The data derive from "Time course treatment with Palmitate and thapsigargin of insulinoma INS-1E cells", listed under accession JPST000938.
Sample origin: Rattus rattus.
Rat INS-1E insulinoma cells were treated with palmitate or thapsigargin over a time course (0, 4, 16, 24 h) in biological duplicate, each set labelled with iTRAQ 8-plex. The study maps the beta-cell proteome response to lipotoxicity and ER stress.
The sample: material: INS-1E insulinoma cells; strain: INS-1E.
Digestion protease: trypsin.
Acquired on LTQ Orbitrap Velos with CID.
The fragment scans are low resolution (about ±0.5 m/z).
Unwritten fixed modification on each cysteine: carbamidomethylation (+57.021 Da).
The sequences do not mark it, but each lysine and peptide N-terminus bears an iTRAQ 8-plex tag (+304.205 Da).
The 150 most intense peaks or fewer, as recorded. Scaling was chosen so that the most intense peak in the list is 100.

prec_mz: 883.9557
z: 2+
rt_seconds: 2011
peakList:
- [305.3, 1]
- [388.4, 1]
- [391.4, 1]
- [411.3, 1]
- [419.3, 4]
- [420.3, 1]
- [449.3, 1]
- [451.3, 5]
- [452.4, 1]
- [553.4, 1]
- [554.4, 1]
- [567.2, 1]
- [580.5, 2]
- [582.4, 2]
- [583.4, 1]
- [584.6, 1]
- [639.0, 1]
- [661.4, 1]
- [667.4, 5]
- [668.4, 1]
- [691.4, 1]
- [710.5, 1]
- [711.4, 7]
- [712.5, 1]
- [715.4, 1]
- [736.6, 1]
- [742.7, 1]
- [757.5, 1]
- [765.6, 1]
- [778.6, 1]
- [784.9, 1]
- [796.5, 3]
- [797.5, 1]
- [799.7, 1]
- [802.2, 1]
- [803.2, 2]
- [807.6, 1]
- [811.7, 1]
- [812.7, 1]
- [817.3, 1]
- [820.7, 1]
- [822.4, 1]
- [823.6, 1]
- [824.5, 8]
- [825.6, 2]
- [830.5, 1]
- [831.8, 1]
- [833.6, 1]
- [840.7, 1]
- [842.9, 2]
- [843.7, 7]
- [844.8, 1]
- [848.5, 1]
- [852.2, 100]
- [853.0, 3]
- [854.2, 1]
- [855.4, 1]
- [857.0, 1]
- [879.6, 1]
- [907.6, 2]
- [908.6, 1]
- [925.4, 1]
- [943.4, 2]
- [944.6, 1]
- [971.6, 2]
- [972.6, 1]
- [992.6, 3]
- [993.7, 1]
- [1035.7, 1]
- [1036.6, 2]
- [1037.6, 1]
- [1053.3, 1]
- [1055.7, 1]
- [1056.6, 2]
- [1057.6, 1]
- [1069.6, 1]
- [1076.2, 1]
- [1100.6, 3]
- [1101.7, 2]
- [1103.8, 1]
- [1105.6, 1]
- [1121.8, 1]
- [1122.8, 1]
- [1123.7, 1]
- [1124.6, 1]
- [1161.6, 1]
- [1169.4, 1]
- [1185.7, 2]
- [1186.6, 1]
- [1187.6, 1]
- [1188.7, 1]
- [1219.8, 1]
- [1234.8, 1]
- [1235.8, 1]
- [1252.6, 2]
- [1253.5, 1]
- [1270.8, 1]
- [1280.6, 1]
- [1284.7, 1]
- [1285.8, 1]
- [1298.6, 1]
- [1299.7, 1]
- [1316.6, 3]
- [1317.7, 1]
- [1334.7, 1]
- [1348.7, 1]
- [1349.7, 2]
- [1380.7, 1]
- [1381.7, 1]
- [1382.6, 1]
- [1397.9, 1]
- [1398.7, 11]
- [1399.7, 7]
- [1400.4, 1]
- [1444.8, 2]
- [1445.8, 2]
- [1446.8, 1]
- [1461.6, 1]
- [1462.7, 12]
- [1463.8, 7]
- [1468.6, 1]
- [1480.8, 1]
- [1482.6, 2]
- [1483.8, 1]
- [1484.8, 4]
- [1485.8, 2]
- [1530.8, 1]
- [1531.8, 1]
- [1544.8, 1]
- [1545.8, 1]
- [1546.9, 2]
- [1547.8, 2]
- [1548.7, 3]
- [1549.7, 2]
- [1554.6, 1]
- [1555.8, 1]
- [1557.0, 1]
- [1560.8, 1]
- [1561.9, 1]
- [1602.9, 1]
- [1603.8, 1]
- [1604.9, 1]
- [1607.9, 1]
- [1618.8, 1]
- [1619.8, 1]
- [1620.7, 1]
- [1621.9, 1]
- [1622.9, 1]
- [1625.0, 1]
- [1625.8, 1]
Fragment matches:
451.3 y1
667.4 y3
1056.6 y6
419.3 b1
582.4 b2
711.4 b3
824.5 b4
1100.6 b6
1316.6 b8
420.3 b1 iso1
452.4 y1 iso1
583.4 b2 iso1
668.4 y3 iso1
712.5 b3 iso1
825.6 b4 iso1
1057.6 y6 iso1
1101.7 b6 iso1
1317.7 b8 iso1
Peptide call: NYELM(ox)ESEK (confidence 90%)
Mods: oxidation on M5 | Formula: C62[13C]14H123N17[15N]2O26S | Theoretical neutral mass: 1765.9018 Da | Precursor mass error: -2.8 ppm | Matched intensity: 15% | Precursor neutral mass: 1765.897 Da